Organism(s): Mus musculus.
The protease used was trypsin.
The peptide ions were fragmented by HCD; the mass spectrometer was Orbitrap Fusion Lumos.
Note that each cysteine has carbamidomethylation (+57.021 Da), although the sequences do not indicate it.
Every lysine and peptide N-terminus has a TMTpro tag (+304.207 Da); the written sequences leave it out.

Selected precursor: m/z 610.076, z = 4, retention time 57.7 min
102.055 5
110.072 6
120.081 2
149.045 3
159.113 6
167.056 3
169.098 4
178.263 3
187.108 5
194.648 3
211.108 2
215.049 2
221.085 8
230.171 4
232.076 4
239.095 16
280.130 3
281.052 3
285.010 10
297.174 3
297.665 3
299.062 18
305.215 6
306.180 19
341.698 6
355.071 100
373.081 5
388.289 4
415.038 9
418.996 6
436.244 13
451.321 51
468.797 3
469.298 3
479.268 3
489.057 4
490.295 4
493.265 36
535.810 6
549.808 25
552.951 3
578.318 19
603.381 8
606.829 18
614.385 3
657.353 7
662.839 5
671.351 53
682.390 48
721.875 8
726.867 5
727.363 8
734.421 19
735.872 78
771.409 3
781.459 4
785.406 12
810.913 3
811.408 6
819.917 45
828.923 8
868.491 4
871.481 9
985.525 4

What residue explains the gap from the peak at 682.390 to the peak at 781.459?
Peak-to-peak difference 99.069; matches valine (V), residue mass 99.068.

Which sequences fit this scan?
ANLMHNLGGEEVSVACK, probability 99%

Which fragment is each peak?
102.055 is immonium E | 110.072 is immonium H | 159.113 is int(VS-CO) | 169.098 is int(VS-H2O) | 187.108 is int(VS) | 232.076 is int(AC) | 297.665 is y2-NH3 2+ | 305.215 is intact tag | 306.180 is y2 2+ | 341.698 is y3 2+ | 436.244 is b5 2+ | 451.321 is y1 | 490.295 is b2 | 493.265 is b6 2+ | 549.808 is b7 2+ | 578.318 is b8 2+ | 603.381 is b3 | 606.829 is b9 2+ | 662.839 is b10-NH3 2+ | 671.351 is b10 2+ | 682.390 is y3 | 726.867 is b11-H2O 2+ | 727.363 is b11-NH3 2+ | 734.421 is b4 | 735.872 is b11 2+ | 781.459 is y4 | 785.406 is b12 2+ | 819.917 is b13-H2O 2+ | 828.923 is b13 2+ | 868.491 is y5 | 871.481 is b5 | 985.525 is b6

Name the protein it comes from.
Alpha-2-HS-glycoprotein (Ahsg, P29699), residues 232 to 248.

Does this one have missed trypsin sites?
The peptide contains none.

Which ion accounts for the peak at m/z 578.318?
The peak at m/z 578.318 is assigned to b8 2+, which represents the first 8 residues (ANLMHNLG), charge 2+.